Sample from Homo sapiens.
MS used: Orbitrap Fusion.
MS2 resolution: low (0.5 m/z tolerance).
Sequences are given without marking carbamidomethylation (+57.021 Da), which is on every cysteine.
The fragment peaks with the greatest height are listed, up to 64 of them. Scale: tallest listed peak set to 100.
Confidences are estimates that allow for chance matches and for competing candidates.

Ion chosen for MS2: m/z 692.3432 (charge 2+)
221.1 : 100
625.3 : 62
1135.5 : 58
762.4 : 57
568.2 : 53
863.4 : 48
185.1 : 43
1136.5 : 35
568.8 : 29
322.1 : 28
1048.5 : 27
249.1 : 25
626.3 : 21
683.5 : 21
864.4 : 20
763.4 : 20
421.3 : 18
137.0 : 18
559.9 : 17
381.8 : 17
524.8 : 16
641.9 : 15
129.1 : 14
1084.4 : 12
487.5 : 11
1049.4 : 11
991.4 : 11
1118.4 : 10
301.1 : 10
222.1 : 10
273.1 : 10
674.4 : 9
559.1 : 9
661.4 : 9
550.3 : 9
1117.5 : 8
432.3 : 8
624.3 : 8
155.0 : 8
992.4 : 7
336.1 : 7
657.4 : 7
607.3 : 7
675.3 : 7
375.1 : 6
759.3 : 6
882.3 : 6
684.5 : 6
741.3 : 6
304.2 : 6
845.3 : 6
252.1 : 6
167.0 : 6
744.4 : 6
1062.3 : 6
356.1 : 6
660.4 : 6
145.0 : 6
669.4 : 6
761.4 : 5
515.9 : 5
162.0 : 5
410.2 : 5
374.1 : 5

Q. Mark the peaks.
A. 185.1: y1, 322.1: y2, 421.3: y3, 625.3: y5, 762.4: y6, 381.8: y6 2+, 863.4: y7, 432.3: y7 2+, 991.4: y8, 1048.5: y9, 524.8: y9 2+, 1135.5: y10, 641.9: y11 2+, 249.1: b2, 336.1: b3, 759.3: b7, 1062.3: b10, 167.0: y1-H2O, 304.2: y2-H2O, 550.3: y4-H2O, 607.3: y5-H2O, 744.4: y6-H2O, 845.3: y7-H2O, 1117.5: y10-H2O, 1118.4: y10-NH3, 375.1: b4-H2O, 741.3: b7-H2O, 221.1: a2, 568.2: y4 or y10 2+, 683.5: p-H2O 2+, 626.3: y5 isotope, 763.4: y6 isotope, 864.4: y7 isotope, 992.4: y8 isotope, 1049.4: y9 isotope, 1136.5: y10 isotope

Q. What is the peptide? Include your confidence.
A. TFSGQTHGFVHR[Label:13C(6)15N(4)] (prob. 99%)

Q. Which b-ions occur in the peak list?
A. b2, b3, b7 and b10.